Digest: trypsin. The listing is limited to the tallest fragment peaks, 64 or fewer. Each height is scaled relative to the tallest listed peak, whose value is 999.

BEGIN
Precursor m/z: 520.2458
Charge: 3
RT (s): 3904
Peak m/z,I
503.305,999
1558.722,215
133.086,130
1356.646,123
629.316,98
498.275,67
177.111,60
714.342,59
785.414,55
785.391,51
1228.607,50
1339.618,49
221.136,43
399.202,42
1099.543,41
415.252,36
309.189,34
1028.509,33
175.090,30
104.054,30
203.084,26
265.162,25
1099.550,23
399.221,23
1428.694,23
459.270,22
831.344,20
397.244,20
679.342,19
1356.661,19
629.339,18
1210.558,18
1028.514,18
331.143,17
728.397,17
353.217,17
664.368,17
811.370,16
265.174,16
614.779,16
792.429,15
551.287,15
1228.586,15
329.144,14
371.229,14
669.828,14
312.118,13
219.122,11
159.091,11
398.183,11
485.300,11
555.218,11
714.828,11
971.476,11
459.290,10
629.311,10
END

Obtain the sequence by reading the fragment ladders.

Charge 3+ and m/z 520.2458 put the neutral mass of the precursor at 1557.716 Da.

y series, read from the C-terminus, beginning at water plus a proton (19.018):
y(n) 399.202: +380.184 = residues not identified by this step
y(n) 498.275: +99.073 = V
y(n) 629.316: +131.041 = M
y(n) 728.397: +99.081 = V
y(n) 785.414: +57.017 = G
y(n) 971.476: +186.062 = W
y(n) 1028.509: +57.033 = G
y(n) 1099.550: +71.041 = A
y(n) 1228.586: +129.036 = E
y(n) 1356.646: +128.060 = Q
Beyond the last y ion, up to the whole peptide (MH+): 202.08 = a gap (could be A + M, or D + S, or T + T, in either order)

b series, N-terminal end first, starting from the mass of a proton (1.007):
b2 203.084: +202.077 = a gap (could be A + M, or D + S, or T + T, in either order)
b3 331.143: +128.059 = Q
b(n) 831.344: +500.201 = residues not identified by this step

The steps fix <202.077>QEAGWGVMV<380.184>, where a mass stands for residues that they leave open.

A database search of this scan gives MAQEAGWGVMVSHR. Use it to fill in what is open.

202.077 = MA (calculated 202.078)
380.184 = SHR (calculated 380.192)
Its calculated mass is 1557.718 Da, and the precursor gives 1557.716.

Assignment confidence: confident, 99%
Annotated peaks:
* 104.054 = imm(M)
* 159.091 = imm(W)
* 175.090 = a2
* 203.084 = b2
* 329.144 = internal AQE
* 331.143 = b3
* 399.202 = y3
* 498.275 = y4
* 629.316 = y5
* 669.828 = y12-H2O++
* 714.342 = y13++
* 728.397 = y6
* 785.414 = y7
* 831.344 = b8
* 971.476 = y8
* 1028.509 = y9
* 1099.550 = y10
* 1210.558 = y11-H2O
* 1228.586 = y11
* 1339.618 = y12-NH3
* 1356.646 = y12
* 1558.722 = p